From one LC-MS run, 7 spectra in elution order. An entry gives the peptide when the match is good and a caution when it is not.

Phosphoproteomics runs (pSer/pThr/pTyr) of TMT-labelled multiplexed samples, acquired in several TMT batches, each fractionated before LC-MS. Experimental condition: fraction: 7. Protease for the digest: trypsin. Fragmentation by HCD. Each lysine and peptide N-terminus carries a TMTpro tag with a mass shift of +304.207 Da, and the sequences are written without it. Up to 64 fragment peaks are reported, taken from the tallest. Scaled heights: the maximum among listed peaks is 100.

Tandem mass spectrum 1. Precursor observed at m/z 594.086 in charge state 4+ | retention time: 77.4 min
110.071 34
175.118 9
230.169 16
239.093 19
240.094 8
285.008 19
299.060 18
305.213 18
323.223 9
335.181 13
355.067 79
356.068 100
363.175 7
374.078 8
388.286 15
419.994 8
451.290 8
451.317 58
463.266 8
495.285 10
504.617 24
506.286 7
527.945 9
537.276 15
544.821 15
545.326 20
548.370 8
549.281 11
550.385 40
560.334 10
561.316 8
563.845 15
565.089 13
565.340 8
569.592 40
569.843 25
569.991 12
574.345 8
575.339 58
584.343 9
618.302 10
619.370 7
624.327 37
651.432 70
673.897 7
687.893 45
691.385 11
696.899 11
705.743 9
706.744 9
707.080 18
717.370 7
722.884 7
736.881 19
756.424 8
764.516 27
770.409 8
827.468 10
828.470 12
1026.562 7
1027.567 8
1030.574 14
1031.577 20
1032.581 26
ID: EDS(ph)VKPGAHLTVK
Est. probability: 98%
Labelled peaks:
m/z 110.071: imm. H
m/z 305.213: tag ion
m/z 363.175: PGAH internal
m/z 451.290: y5++
m/z 451.317: y1+
m/z 537.276: b9+++
m/z 549.281: b2+
m/z 550.385: y2+
m/z 563.845: y8++
m/z 569.592: precursor-H3PO4++++
m/z 569.843: precursor-H3PO4++++ 13C
m/z 575.339: b5-H3PO4++
m/z 618.302: b3-H3PO4+
m/z 624.327: b5++
m/z 651.432: y3+
m/z 687.893: b8-H3PO4++
m/z 717.370: b4-H3PO4+
m/z 736.881: b8++
m/z 756.424: b9-H3PO4++
m/z 764.516: y4+

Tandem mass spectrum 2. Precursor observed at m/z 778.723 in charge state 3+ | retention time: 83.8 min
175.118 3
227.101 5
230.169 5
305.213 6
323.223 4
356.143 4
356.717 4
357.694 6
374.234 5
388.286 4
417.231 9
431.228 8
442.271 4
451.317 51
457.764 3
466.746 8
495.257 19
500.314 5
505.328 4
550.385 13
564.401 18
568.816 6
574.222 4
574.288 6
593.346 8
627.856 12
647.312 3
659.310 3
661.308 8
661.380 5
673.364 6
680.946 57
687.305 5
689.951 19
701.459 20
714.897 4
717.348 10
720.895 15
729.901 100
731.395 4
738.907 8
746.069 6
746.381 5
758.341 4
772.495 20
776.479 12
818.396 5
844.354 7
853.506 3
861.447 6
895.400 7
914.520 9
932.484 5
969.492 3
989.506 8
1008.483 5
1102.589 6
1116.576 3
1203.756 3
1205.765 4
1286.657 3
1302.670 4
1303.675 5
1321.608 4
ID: HGGTGFAGIDSSS(ph)PEVK
Est. probability: 70%
Other contenders: HGGTGFAGIDS(ph)SSPEVK, probability 20%; HGGTGFAGIDSS(ph)SPEVK, probability 10%
Labelled peaks under the best match:
m/z 305.213: tag ion
m/z 357.694: b5++
m/z 431.228: b6++
m/z 442.271: b1+
m/z 451.317: y1+
m/z 466.746: b7++
m/z 495.257: b8++
m/z 550.385: y2+
m/z 746.069: precursor-H3PO4+++
m/z 776.479: y4+
m/z 861.447: b6+
m/z 932.484: b7+
m/z 989.506: b8+
m/z 1102.589: b9+

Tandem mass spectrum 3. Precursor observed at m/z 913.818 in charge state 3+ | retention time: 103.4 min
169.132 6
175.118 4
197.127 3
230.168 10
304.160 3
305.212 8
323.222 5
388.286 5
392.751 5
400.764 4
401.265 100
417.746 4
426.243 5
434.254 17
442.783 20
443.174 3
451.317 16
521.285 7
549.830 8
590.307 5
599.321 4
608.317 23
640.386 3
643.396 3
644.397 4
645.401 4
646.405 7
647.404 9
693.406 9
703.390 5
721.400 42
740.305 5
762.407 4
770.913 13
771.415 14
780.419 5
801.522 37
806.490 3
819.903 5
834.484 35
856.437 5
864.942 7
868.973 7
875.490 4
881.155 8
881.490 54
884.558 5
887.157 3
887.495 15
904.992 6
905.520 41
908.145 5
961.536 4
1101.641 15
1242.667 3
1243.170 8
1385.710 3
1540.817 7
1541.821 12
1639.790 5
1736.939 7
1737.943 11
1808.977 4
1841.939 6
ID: ESSIIAPVPTEDVDT(ph)PPRK
Est. probability: 99%
Labelled peaks:
m/z 169.132: PV-CO internal
m/z 197.127: PV internal
m/z 305.212: tag ion
m/z 392.751: y4-NH3++
m/z 401.265: y4++
m/z 434.254: b1+
m/z 442.783: y5-H3PO4++
m/z 443.174: PTED internal
m/z 451.317: y1+
m/z 521.285: b2+
m/z 549.830: y7-H3PO4++
m/z 590.307: b3-H2O+
m/z 608.317: b3+
m/z 693.406: a4+
m/z 703.390: b4-H2O+
m/z 721.400: b4+
m/z 770.913: y11-H3PO4++
m/z 771.415: y11-H3PO4++ 13C
m/z 801.522: y4+
m/z 806.490: a5+
m/z 819.903: y11++
m/z 834.484: b5+
m/z 868.973: y13-H3PO4++
m/z 881.155: precursor-H3PO4+++
m/z 884.558: y5-H3PO4+
m/z 905.520: b6+
m/z 908.145: precursor-NH3+++
m/z 1101.641: b8+
m/z 1540.817: y11-H3PO4+
m/z 1541.821: y11-H3PO4+ 13C
m/z 1736.939: y13-H3PO4+
m/z 1737.943: y13-H3PO4+ 13C

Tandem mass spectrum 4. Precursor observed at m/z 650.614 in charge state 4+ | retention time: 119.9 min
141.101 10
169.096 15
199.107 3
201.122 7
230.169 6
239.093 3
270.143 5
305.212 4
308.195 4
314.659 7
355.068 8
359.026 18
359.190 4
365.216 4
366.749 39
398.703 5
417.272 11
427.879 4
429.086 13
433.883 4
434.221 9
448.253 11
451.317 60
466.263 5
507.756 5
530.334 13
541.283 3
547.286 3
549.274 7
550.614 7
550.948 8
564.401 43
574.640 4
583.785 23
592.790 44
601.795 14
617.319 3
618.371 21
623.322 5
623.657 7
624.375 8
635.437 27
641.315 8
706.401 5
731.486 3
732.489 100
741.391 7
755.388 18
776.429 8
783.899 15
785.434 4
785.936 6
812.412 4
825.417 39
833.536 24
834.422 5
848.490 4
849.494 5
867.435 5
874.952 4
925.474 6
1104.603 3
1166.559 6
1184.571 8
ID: RS(ph)PAAFTSPPIGTVTPALK
Est. probability: 99%
Labelled peaks:
m/z 141.101: PA-CO internal
m/z 169.096: PA internal
m/z 199.107: TP internal
m/z 201.122: TV internal
m/z 270.143: TPA internal
m/z 305.212: tag ion
m/z 308.195: PPI internal
m/z 314.659: b2++
m/z 359.190: GTVT internal
m/z 365.216: PPIG internal
m/z 366.749: y4++
m/z 398.703: b4++
m/z 417.272: y5++
m/z 434.221: b5++
m/z 451.317: y1+
m/z 466.263: PPIGT internal
m/z 507.756: b6++
m/z 530.334: b2-H3PO4+
m/z 549.274: b7-H2O++
m/z 564.401: y2+
m/z 592.790: b8-H2O++
m/z 601.795: b8++
m/z 635.437: y3+
m/z 641.315: b9-H2O++
m/z 706.401: b11-H3PO4++
m/z 732.489: y4+
m/z 755.388: b11++
m/z 783.899: b12++
m/z 785.434: b13-H3PO4++
m/z 785.936: b13-H3PO4++ 13C
m/z 825.417: b13-H2O++
m/z 833.536: y5+
m/z 834.422: b13++
m/z 867.435: b5+
m/z 874.952: b14-H2O++
m/z 925.474: b15-H2O++
m/z 1104.603: b8-H3PO4+
m/z 1184.571: b8-H2O+

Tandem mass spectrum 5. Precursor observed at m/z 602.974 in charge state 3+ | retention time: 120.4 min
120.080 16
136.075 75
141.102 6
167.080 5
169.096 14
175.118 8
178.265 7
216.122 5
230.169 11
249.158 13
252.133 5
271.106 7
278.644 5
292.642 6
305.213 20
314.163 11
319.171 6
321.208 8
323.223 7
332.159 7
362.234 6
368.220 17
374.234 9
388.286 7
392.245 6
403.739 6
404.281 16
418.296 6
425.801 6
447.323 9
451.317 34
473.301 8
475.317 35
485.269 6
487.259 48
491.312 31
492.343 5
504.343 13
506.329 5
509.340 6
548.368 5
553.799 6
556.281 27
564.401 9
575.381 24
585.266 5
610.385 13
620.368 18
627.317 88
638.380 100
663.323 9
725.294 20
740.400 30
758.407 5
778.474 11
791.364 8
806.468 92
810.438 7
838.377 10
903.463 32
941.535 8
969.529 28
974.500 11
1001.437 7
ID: VSFPAYLAS(ph)PAGSR
Est. probability: 99%
Labelled peaks:
m/z 120.080: imm. F
m/z 136.075: imm. Y
m/z 141.102: PA-CO internal
m/z 169.096: PA internal
m/z 175.118: y1+
m/z 278.644: y6-H3PO4++
m/z 305.213: tag ion
m/z 314.163: y7-H3PO4++
m/z 319.171: y3+
m/z 332.159: SFP internal
m/z 404.281: b1+
m/z 473.301: b2-H2O+
m/z 487.259: y5+
m/z 491.312: b2+
m/z 556.281: y6-H3PO4+
m/z 585.266: y11++
m/z 610.385: a3+
m/z 620.368: b3-H2O+
m/z 627.317: y7-H3PO4+
m/z 638.380: b3+
m/z 725.294: y7+
m/z 740.400: y8-H3PO4+
m/z 778.474: a5+
m/z 806.468: b5+
m/z 838.377: y8+
m/z 903.463: y9-H3PO4+
m/z 941.535: a6+
m/z 969.529: b6+
m/z 974.500: y10-H3PO4+
m/z 1001.437: y9+

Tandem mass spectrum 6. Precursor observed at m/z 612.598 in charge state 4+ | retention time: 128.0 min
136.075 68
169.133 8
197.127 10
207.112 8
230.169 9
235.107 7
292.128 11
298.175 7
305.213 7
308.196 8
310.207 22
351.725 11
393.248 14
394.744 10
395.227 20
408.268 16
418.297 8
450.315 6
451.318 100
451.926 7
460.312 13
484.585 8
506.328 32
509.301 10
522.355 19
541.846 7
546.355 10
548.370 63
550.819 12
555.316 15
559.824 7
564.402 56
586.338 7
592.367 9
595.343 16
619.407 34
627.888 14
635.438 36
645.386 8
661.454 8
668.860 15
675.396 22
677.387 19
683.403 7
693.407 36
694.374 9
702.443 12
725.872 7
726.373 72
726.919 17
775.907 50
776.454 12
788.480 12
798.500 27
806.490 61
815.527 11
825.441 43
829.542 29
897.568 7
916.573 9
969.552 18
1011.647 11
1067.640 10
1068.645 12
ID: KT(ph)VTAM(ox)DVVYALK
Est. probability: 90%
Labelled peaks:
m/z 136.075: imm. Y
m/z 207.112: YA-CO internal
m/z 235.107: YA internal
m/z 305.213: tag ion
m/z 451.318: y1+
m/z 460.312: b3-H3PO4++
m/z 509.301: b3++
m/z 546.355: b5-H3PO4++
m/z 550.819: b4-H2O++
m/z 559.824: b4++
m/z 564.402: y2+
m/z 586.338: b5-H2O++
m/z 595.343: b5++
m/z 635.438: y3+
m/z 668.860: b6++
m/z 677.387: b7-H3PO4++
m/z 726.373: b7++
m/z 726.919: b8-H3PO4++
m/z 775.907: b8++
m/z 776.454: b9-H3PO4++
m/z 798.500: y4+
m/z 825.441: b9++
m/z 897.568: y5+

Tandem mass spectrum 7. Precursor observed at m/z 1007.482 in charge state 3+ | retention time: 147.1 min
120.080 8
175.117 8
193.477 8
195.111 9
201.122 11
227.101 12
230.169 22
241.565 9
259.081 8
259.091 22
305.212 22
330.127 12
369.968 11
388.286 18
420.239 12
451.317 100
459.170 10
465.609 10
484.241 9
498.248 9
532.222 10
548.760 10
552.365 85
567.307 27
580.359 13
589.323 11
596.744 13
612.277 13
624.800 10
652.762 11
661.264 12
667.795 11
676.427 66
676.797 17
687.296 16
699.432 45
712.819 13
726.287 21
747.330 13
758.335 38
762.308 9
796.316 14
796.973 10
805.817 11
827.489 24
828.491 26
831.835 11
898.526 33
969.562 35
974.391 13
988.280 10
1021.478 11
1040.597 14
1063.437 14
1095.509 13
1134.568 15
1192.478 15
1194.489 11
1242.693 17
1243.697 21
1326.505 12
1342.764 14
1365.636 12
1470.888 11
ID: S(ph)GSAASM(ox)AEEEASAVTTAAAQFTK
Est. probability: 55%
Other contenders: SGS(ph)AASM(ox)AEEEASAVTTAAAQFTK, probability 45%
Labelled peaks under the best match:
m/z 120.080: imm. F
m/z 201.122: VT internal
m/z 259.091: EE internal
m/z 305.212: tag ion
m/z 330.127: AEE internal
m/z 451.317: y1+
m/z 459.170: AEEE internal
m/z 552.365: y2+
m/z 589.323: b4-H3PO4+
m/z 687.296: b4+
m/z 699.432: y3+
m/z 758.335: b5+
m/z 827.489: y4+
m/z 828.491: y4+ 13C
m/z 898.526: y5+
m/z 969.562: y6+
m/z 974.391: b7-H2O+
m/z 1040.597: y7+
m/z 1063.437: b8+
m/z 1192.478: b9+
m/z 1242.693: y9+
m/z 1243.697: y9+ 13C